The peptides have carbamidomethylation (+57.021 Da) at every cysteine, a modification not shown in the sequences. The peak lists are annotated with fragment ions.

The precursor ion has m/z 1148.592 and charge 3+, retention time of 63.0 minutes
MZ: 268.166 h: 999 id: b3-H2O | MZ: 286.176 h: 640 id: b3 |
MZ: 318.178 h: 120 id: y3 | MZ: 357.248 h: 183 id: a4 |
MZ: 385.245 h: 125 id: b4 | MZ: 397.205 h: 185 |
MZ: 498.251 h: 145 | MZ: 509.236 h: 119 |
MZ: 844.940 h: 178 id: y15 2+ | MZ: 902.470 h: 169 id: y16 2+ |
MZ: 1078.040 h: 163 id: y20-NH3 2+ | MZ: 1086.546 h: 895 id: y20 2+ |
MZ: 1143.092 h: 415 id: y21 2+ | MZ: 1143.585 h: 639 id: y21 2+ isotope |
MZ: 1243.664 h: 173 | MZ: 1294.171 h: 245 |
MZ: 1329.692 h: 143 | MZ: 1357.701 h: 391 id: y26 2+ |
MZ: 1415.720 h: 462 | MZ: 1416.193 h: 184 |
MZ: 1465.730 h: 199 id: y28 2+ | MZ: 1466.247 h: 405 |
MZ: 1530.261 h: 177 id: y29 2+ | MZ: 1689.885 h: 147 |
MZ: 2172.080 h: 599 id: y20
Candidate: VSVVETN(deam)GATTVLPVGDDGEFDRLPTLTQLNGK
How sure: tentative
Not ruled out: -

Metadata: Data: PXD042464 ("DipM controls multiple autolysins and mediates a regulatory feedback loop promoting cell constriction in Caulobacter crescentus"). Taxon: Caulobacter vibrioides. Experimental condition: strain: NA1000 derivative; material: cells; extract: anti-FLAG co-immunoprecipitation after formaldehyde crosslinking. The digestion used trypsin. Instrument = Q Exactive Plus; fragmentation = HCD.